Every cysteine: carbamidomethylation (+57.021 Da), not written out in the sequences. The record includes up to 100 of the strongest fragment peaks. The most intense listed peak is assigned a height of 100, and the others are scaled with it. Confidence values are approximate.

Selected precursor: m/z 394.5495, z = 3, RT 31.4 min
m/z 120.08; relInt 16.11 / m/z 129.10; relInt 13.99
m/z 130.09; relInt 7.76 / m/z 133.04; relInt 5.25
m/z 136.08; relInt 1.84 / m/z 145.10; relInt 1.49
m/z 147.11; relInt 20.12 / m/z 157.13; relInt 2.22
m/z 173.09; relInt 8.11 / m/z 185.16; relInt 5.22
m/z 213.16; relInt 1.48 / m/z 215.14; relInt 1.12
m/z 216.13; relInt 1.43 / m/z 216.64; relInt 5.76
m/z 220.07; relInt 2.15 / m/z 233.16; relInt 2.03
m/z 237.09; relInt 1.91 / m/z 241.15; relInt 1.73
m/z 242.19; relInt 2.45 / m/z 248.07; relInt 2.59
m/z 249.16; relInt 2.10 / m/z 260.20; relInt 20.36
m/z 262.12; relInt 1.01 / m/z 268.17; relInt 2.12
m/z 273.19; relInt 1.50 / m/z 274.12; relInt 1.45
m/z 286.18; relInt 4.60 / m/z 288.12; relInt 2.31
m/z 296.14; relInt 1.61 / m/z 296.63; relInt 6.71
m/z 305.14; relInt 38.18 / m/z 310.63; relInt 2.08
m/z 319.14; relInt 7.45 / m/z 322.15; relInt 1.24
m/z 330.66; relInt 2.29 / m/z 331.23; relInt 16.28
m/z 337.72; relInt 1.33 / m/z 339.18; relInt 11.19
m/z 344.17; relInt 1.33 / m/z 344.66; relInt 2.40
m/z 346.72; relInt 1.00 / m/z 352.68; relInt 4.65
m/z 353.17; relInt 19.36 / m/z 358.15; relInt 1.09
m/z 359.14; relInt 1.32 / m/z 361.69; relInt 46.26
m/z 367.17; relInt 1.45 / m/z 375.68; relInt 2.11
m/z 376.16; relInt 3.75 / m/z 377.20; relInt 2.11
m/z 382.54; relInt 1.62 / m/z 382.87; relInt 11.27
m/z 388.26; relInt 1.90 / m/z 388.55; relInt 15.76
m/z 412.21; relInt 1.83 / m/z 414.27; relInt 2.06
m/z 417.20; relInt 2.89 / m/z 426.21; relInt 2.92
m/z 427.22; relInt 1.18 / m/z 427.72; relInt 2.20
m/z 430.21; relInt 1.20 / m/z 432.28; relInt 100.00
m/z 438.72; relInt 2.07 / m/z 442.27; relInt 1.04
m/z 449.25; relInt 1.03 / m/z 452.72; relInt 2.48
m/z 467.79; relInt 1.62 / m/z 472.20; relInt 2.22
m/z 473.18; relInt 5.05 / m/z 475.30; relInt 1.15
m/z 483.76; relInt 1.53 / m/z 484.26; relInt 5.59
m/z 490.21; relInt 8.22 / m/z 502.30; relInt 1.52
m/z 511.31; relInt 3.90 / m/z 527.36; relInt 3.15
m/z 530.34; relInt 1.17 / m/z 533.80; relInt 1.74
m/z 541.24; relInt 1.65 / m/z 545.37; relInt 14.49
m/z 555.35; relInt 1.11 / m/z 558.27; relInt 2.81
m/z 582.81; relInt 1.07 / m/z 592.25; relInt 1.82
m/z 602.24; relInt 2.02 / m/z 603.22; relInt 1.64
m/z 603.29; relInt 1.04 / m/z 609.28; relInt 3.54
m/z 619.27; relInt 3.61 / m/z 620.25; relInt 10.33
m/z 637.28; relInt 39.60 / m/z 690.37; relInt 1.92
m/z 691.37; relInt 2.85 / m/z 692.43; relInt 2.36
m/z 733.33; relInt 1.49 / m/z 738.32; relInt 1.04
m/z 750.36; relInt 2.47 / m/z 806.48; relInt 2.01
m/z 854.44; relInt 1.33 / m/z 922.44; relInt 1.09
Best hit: CSKNFLTAIK
Posterior probability: 0.99
Alternative assignments: none
Elemental formula: C52H88N14O15S; Calculated monoisotopic mass: 1180.6274 Da; Mass error: -0.6 ppm; Bonds covered: 9 of 9; Residues the ladder does not order: none
Explained peaks: {"120.08": "F immonium", "129.10": "y1-H2O", "130.09": "y1-NH3", "133.04": "a1", "145.10": "int. TA-CO", "147.11": "y1", "173.09": "int. TA", "215.14": "int. LT", "216.13": "int. SK", "216.64": "y4^2+", "220.07": "a2", "237.09": "b4-NH3^2+", "242.19": "y2-H2O", "248.07": "b2", "260.20": "y2", "262.12": "int. NF", "268.17": "int. LTA-H2O", "273.19": "y5^2+", "286.18": "int. LTA", "310.63": "b5-NH3^2+", "319.14": "b5^2+", "331.23": "y3", "337.72": "y6-H2O^2+", "346.72": "y6^2+", "358.15": "b3-H2O", "359.14": "b3-NH3", "367.17": "b6-NH3^2+", "375.68": "b6^2+", "376.16": "b3", "388.55": "precursor-H2O^3+", "414.27": "y4-H2O", "417.20": "b7-H2O^2+", "426.21": "b7^2+", "432.28": "y4", "452.72": "b8-H2O^2+", "467.79": "y8^2+", "472.20": "b4-H2O", "473.18": "b4-NH3", "490.21": "b4", "502.30": "y9-H2O^2+", "511.31": "y9^2+", "527.36": "y5-H2O", "545.37": "y5", "609.28": "a5", "619.27": "b5-H2O", "620.25": "b5-NH3", "637.28": "b5", "692.43": "y6", "733.33": "b6-NH3", "750.36": "b6", "806.48": "y7", "922.44": "b8"}

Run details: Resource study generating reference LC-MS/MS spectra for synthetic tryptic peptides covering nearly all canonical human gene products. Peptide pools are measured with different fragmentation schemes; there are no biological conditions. Sample details: run type: standard. Fragmented by HCD. These are synthetic peptides, not a digest.